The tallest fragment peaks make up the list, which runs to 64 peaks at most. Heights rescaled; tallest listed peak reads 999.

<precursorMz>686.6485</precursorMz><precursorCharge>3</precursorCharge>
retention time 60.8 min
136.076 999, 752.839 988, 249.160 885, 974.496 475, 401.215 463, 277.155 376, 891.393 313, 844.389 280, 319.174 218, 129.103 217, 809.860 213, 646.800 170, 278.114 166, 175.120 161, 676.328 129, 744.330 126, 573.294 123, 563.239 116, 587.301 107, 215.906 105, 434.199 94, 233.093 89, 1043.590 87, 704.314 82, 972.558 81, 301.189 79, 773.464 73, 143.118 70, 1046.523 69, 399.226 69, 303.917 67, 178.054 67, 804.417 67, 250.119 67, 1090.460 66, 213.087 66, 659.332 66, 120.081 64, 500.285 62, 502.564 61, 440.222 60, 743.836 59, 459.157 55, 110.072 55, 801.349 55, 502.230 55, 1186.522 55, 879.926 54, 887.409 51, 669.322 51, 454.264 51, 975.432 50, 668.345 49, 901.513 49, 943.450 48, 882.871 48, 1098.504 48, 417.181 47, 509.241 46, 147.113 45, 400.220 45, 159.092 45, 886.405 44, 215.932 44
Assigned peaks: 175.120 -> y1; 319.174 -> y3; 434.199 -> y4; 563.239 -> y5; 676.328 -> y6; 804.417 -> y7; 1046.523 -> y9; 646.800 -> y11++; 704.314 -> y12++; 752.839 -> y13++; 809.860 -> y14++; 891.393 -> y15++; 277.155 -> b2; 440.222 -> b3; 743.836 -> y13-H2O++; 744.330 -> y13-NH3++; 801.349 -> y14-NH3++; 882.871 -> y15-NH3++; 249.160 -> a2; 213.087 -> internal PD; 250.119 -> internal YN-CO; 278.114 -> internal YN; 459.157 -> internal PDMD; 136.076 -> imm Y
Rank 1: YLYNPDMDNQKLEDSGR
Confidence: 99%
Also possible: nothing close
Precursor mass error: +3.7 ppm
Explained intensity: 60%
Bonds covered: 12 of 16
From protein: Ecto-ADP-ribosyltransferase 3 (Art3, Q8R2G4)
Organism: Mus musculus

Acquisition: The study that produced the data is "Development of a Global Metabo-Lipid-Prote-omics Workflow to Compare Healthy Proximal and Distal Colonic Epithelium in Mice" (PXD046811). The sample comes from Mus musculus. MTBE/MeOH/NH4Cl extraction; protein pellet lysed in urea, reduced, alkylated, trypsin digested, C18 desalted; nanoLC Q Exactive HF-X, DDA, positive mode. Sample details: genotype: wild type; health: healthy. Digested with trypsin. Mass spectrometer: Q Exactive HF-X. Fragmentation method: HCD.